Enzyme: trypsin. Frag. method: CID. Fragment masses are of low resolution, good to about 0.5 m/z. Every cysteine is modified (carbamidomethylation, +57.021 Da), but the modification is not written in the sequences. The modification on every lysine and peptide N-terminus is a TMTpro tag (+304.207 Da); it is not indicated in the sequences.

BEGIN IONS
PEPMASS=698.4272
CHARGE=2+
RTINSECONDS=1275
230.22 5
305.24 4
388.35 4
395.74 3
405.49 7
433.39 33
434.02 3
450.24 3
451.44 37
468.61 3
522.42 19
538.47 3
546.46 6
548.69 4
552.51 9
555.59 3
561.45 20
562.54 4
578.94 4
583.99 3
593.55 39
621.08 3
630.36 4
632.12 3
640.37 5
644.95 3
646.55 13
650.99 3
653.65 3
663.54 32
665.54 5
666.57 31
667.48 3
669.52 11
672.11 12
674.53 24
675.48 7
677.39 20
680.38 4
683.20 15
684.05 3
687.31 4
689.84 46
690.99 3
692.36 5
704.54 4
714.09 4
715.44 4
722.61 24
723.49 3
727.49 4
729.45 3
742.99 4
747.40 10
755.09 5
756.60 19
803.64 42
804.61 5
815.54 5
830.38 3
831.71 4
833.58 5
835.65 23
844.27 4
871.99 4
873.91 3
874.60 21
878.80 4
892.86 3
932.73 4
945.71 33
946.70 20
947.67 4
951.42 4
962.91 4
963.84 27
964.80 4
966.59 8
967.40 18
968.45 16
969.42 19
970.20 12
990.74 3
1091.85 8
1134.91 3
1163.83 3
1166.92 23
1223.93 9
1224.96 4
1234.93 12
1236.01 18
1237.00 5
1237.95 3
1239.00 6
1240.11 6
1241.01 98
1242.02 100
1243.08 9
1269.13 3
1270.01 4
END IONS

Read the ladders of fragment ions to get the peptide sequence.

Precursor record: m/z 698.4272 | charge 2+ | neutral mass 1394.840 Da.

y-ion ladder, read starting at the C-terminus, from H2O plus a proton (19.018):
y1 451.44: +432.42 = K(+304.21)
y2 522.42: +70.98 = A
y3 593.55: +71.13 = A
y4 722.61: +129.06 = E
y5 835.65: +113.04 = L/I
y6 963.84: +128.19 = Q
Gap from the last y ion to MH+: 432.01 = Q with the terminal +304.21

b series | from N-terminus | start H+ (1.007):
b1 433.39: +432.38 = Q with the terminal +304.21
b2 561.45: +128.06 = Q
b3 674.53: +113.08 = L/I
b4 803.64: +129.11 = E
b5 874.60: +70.96 = A
b6 945.71: +71.11 = A
Interval from the last b ion to the full peptide (MH+ less H2O): 432.13 = K(+304.21)

The matched sequence, QQLEAAK, has a theoretical mass of 1394.838 Da. The steps do not tell L from I, so the letters chosen there are not shown by the ladders.

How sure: 0.99
Fragment annotation: a1+ at 405.49, b1+ at 433.39, y1+ at 451.44, y2+ at 522.42, b2+ at 561.45, b2+ 13C at 562.54, y3+ at 593.55, a3+ at 646.55, b3+ at 674.53, b3+ 13C at 675.48, parent-H2O++ at 689.84, y4-H2O+ at 704.54, y4+ at 722.61, y4+ 13C at 723.49, b4+ at 803.64, b4+ 13C at 804.61, y5+ at 835.65, b5+ at 874.60, b6+ at 945.71, y6+ at 963.84, y6+ 13C at 964.80